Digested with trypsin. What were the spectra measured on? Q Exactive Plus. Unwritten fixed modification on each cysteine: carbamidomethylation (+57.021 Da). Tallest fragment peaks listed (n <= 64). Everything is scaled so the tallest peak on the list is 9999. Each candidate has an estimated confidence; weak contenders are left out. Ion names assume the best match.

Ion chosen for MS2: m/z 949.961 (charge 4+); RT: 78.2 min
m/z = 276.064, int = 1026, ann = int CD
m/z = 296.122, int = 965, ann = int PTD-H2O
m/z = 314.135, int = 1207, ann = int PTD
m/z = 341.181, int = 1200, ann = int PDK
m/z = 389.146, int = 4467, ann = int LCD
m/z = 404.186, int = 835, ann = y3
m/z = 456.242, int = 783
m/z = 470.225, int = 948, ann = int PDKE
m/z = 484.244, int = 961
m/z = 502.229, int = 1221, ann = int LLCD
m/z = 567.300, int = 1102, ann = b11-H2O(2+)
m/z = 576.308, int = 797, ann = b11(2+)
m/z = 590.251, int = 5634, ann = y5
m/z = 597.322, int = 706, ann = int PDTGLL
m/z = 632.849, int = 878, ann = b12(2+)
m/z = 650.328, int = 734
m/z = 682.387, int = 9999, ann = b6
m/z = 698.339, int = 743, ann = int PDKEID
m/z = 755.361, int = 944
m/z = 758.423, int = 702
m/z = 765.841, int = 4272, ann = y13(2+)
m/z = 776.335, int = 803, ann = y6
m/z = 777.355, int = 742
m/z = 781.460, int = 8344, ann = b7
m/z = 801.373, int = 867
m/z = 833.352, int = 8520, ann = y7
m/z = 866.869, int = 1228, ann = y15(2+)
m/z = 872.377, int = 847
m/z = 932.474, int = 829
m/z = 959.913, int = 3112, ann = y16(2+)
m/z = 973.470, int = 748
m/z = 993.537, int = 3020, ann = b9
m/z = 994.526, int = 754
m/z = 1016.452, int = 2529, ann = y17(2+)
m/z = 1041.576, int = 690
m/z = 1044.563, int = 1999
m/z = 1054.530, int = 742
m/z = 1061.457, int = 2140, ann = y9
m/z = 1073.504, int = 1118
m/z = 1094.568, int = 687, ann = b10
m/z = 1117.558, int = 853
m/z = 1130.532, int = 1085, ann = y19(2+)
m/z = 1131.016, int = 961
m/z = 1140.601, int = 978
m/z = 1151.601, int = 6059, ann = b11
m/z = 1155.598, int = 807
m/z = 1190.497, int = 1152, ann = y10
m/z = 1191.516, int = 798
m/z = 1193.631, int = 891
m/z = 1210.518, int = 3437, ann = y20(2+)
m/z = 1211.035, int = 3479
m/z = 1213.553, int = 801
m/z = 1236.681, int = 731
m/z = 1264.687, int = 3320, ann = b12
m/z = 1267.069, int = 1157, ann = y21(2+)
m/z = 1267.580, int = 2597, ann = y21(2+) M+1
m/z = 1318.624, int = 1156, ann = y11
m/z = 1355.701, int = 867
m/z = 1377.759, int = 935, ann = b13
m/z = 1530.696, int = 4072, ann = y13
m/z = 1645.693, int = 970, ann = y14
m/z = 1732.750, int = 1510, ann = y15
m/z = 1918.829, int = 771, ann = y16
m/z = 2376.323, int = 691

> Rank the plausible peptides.
IVRPTDVPDTGLLCDLLWSDPDKEIDGWGENDR (0.99)

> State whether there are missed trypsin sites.
missed=1; after K23.

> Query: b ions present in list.
b6, b7, b9, b10, b11, b12 and b13.

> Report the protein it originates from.
Serine/threonine-protein phosphatase (PHATRDRAFT_50645, B7FRF1), residues 199 to 231.

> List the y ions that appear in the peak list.
y3, y5, y6, y7, y9, y10, y11, y13, y14, y15, y16, y17, y19, y20 and y21.